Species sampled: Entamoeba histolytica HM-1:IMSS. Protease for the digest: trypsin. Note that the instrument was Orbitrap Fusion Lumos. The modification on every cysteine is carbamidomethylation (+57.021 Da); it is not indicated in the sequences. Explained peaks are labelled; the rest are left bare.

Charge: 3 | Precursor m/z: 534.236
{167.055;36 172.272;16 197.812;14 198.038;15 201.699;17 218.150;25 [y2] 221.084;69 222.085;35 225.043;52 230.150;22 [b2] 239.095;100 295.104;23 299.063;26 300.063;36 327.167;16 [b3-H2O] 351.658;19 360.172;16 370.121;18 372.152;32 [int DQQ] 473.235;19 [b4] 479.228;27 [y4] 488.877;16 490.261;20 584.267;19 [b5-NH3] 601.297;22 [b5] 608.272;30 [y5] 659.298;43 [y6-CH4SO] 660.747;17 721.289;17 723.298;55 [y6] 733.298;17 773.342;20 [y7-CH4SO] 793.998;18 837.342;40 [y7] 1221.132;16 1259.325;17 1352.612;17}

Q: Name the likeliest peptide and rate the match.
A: TKDQQYNDEM[Oxidation]NAK [very strong]

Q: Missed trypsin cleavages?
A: 1 left uncut: after K2.

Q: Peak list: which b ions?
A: b2, b4 and b5.

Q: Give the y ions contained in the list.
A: y2, y4, y5, y6 and y7.

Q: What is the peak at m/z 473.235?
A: Identity of m/z 473.235: b4 - the first 4 residues (TKDQ), charge 1+.